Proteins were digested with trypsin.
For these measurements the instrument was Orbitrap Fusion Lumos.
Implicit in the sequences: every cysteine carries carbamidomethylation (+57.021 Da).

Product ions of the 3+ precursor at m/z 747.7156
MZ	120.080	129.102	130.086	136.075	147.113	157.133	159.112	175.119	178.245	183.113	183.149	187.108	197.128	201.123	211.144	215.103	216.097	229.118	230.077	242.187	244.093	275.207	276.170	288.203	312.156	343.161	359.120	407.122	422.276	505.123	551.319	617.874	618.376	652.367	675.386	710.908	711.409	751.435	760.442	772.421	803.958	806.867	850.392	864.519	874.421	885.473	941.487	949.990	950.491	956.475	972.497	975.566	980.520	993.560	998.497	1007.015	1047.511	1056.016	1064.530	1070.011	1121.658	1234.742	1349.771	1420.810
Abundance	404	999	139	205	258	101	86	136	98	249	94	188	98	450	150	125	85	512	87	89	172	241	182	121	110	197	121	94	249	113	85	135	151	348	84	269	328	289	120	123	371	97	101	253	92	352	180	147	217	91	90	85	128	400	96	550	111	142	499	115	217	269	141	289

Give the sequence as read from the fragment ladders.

The precursor ion at m/z 747.7156 carries charge 3+, so its neutral mass is 2240.125 Da.

y ions in order from the C-terminus, measured from water plus a proton (19.018):
y1 147.113: +128.095 = K
y2 275.207: +128.094 = K
y3 422.276: +147.069 = F
y4 551.319: +129.043 = E
y5 652.367: +101.048 = T
y6 751.435: +99.068 = V
y7 864.519: +113.084 = L/I
y8 993.560: +129.041 = E
y9 1121.658: +128.098 = K
y10 1234.742: +113.084 = L/I
y11 1349.771: +115.029 = D
y12 1420.810: +71.039 = A
Step from the final y ion to the whole peptide (MH+): 820.32 = a gap that this step does not resolve

Stepping through the b ions from the N-terminus, beginning from a proton (1.007):
b2 229.118: +228.111 = a gap (could be D + L/I, or E + V, or M + P, in either order)
b3 343.161: +114.043 = N

Between the cleavages of b 343.161 and y 1420.810, by the precursor mass: 478.17 = a gap that this step does not resolve

That gives <228.111>N<478.17>ADLKELVTEFKK; these steps do not settle the rest. Leu and Ile weigh the same, so both are written L.

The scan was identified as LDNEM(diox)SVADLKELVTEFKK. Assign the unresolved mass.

- LD: calculated 228.111, observed 228.111
- EM(diox)SV: calculated 478.173, observed 478.17
Calculated mass 2240.125 Da; observed 2240.125 Da.

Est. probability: 90%
Ions assigned: 120.080 is immonium F; 129.102 is y1-H2O+; 130.086 is y1-NH3+; 147.113 is y1+; 159.112 is int SV-CO; 187.108 is int SV; 201.123 is a2+; 216.097 is int NE-CO; 229.118 is b2+; 230.077 is int DN; 242.187 is int LK; 244.093 is int NE; 275.207 is y2+; 276.170 is int FK; 343.161 is b3+; 359.120 is int DNE; 407.122 is int NEM(diox); 422.276 is y3+; 551.319 is y4+; 617.874 is y10++; 618.376 is y10++ 13C; 652.367 is y5+; 675.386 is y11++; 710.908 is y12++; 711.409 is y12++ 13C; 751.435 is y6+; 760.442 is y13++; 803.958 is y14++; 864.519 is y7+; 885.473 is y15++; 941.487 is y16-NH3++; 949.990 is y16++; 950.491 is y16++ 13C; 993.560 is y8+; 998.497 is y17-NH3++; 1007.015 is y17++; 1056.016 is y18-NH3++; 1064.530 is y18++; 1121.658 is y9+; 1234.742 is y10+; 1349.771 is y11+; 1420.810 is y12+